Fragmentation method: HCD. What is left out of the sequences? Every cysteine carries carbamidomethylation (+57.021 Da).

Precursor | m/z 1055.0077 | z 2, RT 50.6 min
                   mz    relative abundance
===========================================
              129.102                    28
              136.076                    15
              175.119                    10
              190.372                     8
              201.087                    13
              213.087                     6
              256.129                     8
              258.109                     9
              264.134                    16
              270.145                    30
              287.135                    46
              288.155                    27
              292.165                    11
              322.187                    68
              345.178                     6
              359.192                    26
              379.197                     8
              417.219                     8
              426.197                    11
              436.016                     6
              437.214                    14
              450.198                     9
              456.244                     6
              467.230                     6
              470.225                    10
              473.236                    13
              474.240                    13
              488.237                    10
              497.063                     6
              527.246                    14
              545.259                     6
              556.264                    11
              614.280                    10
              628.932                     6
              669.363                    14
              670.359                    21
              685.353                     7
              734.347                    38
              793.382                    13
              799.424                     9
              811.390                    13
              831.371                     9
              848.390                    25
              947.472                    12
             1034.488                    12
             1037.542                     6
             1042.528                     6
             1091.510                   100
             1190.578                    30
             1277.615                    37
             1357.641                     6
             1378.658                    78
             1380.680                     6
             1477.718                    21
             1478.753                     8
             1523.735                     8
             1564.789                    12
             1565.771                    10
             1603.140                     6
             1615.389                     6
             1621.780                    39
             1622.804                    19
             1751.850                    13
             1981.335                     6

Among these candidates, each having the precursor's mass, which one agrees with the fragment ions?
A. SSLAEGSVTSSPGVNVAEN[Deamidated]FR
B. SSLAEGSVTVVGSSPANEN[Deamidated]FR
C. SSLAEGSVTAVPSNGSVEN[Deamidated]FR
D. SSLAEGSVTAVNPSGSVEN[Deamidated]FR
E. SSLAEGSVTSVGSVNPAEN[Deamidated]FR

SSLAEGSVTSVGSVNPAEN[Deamidated]FR, listed as E.

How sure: confident, 99%
Labelled peaks: {"y1": 175.119, "int(AE)": 201.087, "int(AEG)": 258.109, "b3-H2O": 270.145, "b3": 288.155, "y2": 322.187, "int(GSVT)": 345.178, "b4": 359.192, "y3": 437.214, "b5-H2O": 470.225, "b5": 488.237, "b6-H2O": 527.246, "b6": 545.259, "b7-H2O": 614.280, "y6": 734.347, "y16++": 811.390, "y7": 848.390, "y9": 1034.488, "y10": 1091.510, "y11": 1190.578, "y12": 1277.615, "y13": 1378.658, "y14": 1477.718, "y16": 1621.780}